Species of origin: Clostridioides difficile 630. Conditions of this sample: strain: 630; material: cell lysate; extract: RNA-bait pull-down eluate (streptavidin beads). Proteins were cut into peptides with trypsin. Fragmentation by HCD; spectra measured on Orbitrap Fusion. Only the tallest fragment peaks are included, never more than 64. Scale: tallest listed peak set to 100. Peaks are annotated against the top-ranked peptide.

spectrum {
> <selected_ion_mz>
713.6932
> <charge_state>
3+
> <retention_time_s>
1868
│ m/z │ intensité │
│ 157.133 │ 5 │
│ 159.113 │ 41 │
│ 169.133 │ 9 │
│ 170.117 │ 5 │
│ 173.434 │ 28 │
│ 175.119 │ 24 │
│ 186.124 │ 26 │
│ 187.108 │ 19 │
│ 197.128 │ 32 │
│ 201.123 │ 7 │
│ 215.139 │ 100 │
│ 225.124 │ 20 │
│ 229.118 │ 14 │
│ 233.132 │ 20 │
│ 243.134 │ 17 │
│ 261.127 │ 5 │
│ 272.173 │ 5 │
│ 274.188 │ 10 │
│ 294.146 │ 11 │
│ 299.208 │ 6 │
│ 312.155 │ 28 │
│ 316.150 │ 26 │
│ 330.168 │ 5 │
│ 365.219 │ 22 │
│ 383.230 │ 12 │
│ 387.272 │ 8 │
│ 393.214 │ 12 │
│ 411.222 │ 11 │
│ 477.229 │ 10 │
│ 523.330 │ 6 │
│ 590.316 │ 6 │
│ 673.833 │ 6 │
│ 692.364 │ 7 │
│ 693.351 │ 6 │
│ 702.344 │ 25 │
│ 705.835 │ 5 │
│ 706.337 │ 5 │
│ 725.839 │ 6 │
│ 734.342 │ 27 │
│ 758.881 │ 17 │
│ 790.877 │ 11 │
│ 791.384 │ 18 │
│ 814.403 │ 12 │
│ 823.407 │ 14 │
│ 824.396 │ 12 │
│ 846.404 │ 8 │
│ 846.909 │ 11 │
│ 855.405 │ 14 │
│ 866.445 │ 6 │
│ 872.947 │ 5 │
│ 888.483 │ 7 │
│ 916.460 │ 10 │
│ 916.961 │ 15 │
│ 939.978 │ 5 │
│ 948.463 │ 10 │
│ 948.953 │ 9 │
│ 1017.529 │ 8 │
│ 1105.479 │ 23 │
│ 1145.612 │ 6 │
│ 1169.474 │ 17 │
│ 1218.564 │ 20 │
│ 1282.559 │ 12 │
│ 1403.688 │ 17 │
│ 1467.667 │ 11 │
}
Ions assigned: 477.23 y5, 590.32 y6, 888.48 y9, 1017.53 y10, 1145.61 y11, 866.45 y17²⁺, 939.98 y18²⁺, 261.13 b2, 725.84 b13²⁺, 316.15 y3-NH3, 814.40 y16-NH3²⁺, 197.13 b2-CH4SO, 823.41 b15-NH3²⁺, 233.13 a2, 692.36 p-CH4SO³⁺
Top candidate: M(+15.99)LFSGEEALKEAQVISGGEK [0.90]
Chemical formula: C92H151N23O33S
Precursor error: +0.6 ppm
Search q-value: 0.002
From protein: ABC-type transport system, ATP-binding protein (CD630_20680, Q188D7)
Location: 425-444
Taxon: Clostridioides difficile
Measured neutral mass: 2138.058 Da
Residues whose order the peaks leave open: M1-L2, S4-L9, A12-Q13, S16-K20